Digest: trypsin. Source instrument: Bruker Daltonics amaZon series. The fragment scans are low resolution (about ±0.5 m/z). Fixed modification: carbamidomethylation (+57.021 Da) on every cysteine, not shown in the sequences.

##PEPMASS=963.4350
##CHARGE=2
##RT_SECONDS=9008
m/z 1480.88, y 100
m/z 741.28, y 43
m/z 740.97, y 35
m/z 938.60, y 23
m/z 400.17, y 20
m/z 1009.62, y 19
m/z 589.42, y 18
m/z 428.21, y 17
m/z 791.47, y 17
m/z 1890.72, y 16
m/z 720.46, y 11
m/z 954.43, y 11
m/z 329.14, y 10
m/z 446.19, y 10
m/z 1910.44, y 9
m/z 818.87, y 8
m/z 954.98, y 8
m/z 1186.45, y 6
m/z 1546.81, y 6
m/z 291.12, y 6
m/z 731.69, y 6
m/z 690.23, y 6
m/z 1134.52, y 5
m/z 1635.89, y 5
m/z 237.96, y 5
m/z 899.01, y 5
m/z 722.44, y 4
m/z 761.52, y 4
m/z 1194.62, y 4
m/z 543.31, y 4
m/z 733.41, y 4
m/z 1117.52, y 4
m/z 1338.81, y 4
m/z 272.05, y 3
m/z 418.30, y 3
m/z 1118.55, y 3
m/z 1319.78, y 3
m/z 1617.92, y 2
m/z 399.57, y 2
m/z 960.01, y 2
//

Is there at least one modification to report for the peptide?
None.

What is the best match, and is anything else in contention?
ECGVPTCLAFAMNLASGK (prob. 0.99)

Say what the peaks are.
272.05 = b2-H2O+ | 291.12 = y3+ | 329.14 = b3-H2O+ | 418.30 = a4+ | 428.21 = b4-H2O+ | 446.19 = b4+ | 543.31 = b5+ | 589.42 = y6+ | 720.46 = y7+ | 741.28 = y14++ | 791.47 = y8+ | 818.87 = y16++ | 899.01 = y17++ | 938.60 = y9+ | 954.43 = prec-H2O++ | 1009.62 = y10+ | 1117.52 = b10-H2O+ | 1118.55 = b10-H2O+ M+1 | 1319.78 = b12-H2O+ | 1480.88 = y14+ | 1546.81 = b14-H2O+ | 1617.92 = b15-H2O+ | 1635.89 = b15+

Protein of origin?
Acetyl-CoA decarbonylase/synthase complex, subunit gamma (cdhE, A0A975BHJ2), residues 19 to 36.